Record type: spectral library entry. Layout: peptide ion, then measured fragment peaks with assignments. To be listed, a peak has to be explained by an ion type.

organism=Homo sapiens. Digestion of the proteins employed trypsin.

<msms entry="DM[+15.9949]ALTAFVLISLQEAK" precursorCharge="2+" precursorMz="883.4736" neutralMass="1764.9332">
<mz>147.113 200.139 201.123 263.069 334.105 458.227 475.256 588.336 675.369 788.461 901.545 902.541 1147.695</mz>
<h>148 180 173 806 999 131 144 157 439 144 201 212 121</h>
<assignment>"y1" "y2-H2O" "y2-NH3" "b2" "b3" "y4-NH3" "y4" "y5" "y6" "y7" "y8" "y8 iso1" "y10"</assignment>
</msms>
Match probability: 99%

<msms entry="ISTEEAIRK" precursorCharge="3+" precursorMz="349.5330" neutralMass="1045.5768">
<mz>147.113 173.129 183.113 201.123 286.187 299.686 303.213 416.300 487.336 598.367 616.377 727.410 745.420 846.468 915.481 933.498</mz>
<h>241 215 37 53 38 47 108 131 347 47 549 362 999 250 81 328</h>
<assignment>"y1" "a2" "b2-H2O" "b2" "y2-NH3" "y5-H2O 2+" "y2" "y3" "y4" "y5-H2O" "y5" "y6-H2O" "y6" "y7" "y8-H2O" "y8"</assignment>
</msms>
Match probability: 99%

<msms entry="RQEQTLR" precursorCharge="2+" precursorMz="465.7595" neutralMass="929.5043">
<mz>157.108 158.093 175.119 414.209 456.753 517.312 525.240 542.269 643.315 646.352 728.402 739.373 756.402 757.387 774.410 930.510</mz>
<h>17 20 84 17 25 15 11 23 44 21 32 17 39 41 51 999</h>
<assignment>"y1-H2O" "y1-NH3" "y1" "b3" "precursor-H2O 2+" "y4" "b4-NH3" "b4" "b5" "y5" "a6" "b6-NH3" "b6" "y6-NH3" "y6" "precursor"</assignment>
</msms>
Match probability: 99%